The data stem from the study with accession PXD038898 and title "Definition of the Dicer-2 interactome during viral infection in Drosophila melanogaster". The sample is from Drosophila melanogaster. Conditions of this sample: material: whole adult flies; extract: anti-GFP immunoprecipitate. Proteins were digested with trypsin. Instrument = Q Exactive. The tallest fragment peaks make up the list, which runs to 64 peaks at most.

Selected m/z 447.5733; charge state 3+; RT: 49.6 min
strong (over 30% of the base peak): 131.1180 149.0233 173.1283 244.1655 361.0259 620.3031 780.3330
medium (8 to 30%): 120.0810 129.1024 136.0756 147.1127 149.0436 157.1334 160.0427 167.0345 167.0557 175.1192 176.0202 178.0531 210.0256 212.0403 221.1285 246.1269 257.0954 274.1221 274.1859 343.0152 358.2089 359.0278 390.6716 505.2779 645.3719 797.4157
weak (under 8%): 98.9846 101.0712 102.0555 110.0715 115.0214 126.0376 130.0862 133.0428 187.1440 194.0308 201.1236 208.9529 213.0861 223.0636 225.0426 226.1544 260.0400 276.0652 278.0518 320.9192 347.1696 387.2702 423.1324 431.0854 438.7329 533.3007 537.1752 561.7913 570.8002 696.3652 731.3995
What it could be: {"TVETITYKTER": 0.90}
Modifications: none
Elemental formula: C58H97N15O21
Theoretical neutral mass: 1339.6983 Da
Bonds covered: 5 of 10
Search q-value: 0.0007
Precursor neutral mass: 1339.698 Da
Order taken from the database: T1-V2, E3-I5, K8-E10
Fragment assignments: 173.1283 -> a2, 175.1192 -> y1, 797.4157 -> y6, 136.0756 -> immonium Y, 201.1236 -> b2, 561.7913 -> y9-H2O++, 533.3007 -> y4, 696.3652 -> y5, 570.8002 -> y9++, 102.0555 -> immonium E
Probable co-eluting peptide: LC[Carbamidomethyl]DFNPK [z=2] - 147.1127 -> y1, 244.1655 -> y2, 274.1221 -> b2, 358.2089 -> y3, 505.2779 -> y4, 620.3031 -> y5, 780.3330 -> y6